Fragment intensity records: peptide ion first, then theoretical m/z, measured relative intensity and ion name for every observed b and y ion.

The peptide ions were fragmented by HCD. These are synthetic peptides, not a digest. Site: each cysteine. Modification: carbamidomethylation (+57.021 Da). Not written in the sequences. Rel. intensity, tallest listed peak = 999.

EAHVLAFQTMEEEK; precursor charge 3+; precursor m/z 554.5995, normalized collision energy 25
147.113 40 y1
219.111 20 b4++
276.155 100 y2
311.171 30 b6++
333.144 50 y5++
338.146 70 b3
383.668 100 y6++
384.706 110 b7++
405.198 70 y3
437.214 100 b4
447.697 50 y7++
448.735 130 b8++
499.259 80 b9++
521.232 40 y8++
534.241 270 y4
550.298 140 b5
621.336 789 b6
665.281 400 y5
766.329 999 y6
768.404 350 b7
894.387 160 y7
896.462 90 b8
997.510 40 b9

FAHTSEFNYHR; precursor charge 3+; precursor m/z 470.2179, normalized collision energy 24
156.593 100 y2++
175.119 350 y1
219.113 275 b2
238.124 300 y3++
295.146 250 y4++
312.178 725 y2
337.151 100 b6++
356.172 425 b3
368.680 525 y5++
410.685 75 b7++
433.201 50 y6++
457.219 125 b4
467.706 125 b8++
475.241 999 y3
476.717 275 y7++
527.241 775 y8++
544.251 75 b5
589.284 800 y4
595.771 925 y9++
617.767 25 b10++
631.289 200 y10++
673.294 550 b6
736.353 200 y5
820.362 200 b7
865.395 50 y6
934.405 150 b8
952.427 75 y7
1053.475 75 y8

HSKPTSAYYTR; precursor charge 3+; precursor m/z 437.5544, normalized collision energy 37
175.119 629 y1
177.100 10 b3++
225.098 599 b2
225.627 30 b4++
276.167 340 y2
301.650 180 y4++
319.666 10 b6++
353.193 170 b3
355.185 20 b7++
439.230 999 y3
602.293 969 y4
673.330 500 y5
709.363 10 b7
760.362 509 y6
861.410 140 y7
958.463 150 y8